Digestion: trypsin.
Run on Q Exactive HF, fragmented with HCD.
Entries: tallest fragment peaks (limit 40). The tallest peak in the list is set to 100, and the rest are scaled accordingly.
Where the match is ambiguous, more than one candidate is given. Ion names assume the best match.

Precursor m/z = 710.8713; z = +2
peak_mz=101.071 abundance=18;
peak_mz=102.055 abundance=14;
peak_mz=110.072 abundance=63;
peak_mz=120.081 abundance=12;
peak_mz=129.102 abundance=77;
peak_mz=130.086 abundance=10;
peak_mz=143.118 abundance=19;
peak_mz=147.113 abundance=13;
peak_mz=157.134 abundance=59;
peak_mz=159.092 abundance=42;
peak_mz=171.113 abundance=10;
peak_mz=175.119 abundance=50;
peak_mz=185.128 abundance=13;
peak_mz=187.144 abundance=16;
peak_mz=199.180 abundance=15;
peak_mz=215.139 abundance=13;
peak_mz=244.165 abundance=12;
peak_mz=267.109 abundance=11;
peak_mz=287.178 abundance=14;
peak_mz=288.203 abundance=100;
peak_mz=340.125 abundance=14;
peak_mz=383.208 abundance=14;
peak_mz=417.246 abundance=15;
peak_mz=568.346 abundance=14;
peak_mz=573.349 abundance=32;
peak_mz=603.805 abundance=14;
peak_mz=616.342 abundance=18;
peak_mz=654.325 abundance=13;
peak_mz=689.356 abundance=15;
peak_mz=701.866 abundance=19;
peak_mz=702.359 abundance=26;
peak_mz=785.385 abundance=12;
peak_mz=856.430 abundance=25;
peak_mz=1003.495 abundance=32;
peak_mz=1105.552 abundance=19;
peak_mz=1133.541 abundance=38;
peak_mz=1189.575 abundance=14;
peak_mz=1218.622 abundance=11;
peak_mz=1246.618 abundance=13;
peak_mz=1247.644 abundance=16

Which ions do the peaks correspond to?
288.203 → y2
175.119 → y1
159.092 → immonium W
1133.541 → b9
1003.495 → y8-NH3
573.349 → y4
702.359 → precursor-NH3++
856.430 → y7-NH3
701.866 → precursor-H2O++
187.144 → a2
417.246 → y3
383.208 → b3-H2O
1189.575 → y9-NH3
603.805 → y9++
102.055 → immonium E
215.139 → b2
1246.618 → b10
654.325 → y10++
785.385 → y6-NH3
120.081 → immonium F
1218.622 → a10

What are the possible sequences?
#1 ITWFANDRELR, probability 99%

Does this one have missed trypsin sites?
The count is 1, after R8.